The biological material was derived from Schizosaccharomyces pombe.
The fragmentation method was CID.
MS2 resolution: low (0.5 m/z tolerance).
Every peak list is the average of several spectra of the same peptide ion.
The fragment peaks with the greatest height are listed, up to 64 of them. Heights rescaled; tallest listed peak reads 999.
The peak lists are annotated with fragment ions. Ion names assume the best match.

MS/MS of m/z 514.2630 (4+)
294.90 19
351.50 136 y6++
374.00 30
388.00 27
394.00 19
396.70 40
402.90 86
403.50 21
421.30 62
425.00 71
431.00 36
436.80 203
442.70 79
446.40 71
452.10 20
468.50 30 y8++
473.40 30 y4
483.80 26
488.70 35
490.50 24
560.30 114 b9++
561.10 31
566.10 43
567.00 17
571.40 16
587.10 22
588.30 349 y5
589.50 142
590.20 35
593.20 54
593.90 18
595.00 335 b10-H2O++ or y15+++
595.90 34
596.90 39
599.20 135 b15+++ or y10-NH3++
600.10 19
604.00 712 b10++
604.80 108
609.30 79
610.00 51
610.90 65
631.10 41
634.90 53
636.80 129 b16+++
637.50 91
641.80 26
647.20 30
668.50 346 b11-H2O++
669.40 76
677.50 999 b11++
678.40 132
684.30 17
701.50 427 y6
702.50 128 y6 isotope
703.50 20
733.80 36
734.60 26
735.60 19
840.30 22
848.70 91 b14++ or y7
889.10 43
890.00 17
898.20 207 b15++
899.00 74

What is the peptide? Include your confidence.
DRVRGEQYDSFLDNVIK [0.99]

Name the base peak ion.
m/z 677.50: b11++, the first 11 residues (DRVRGEQYDSF), charge 2+.

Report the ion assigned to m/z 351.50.
The peak at m/z 351.50 is assigned to y6++, which represents the last 6 residues (LDNVIK), charge 2+.

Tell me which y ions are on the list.
y4, y5, y6 and y8.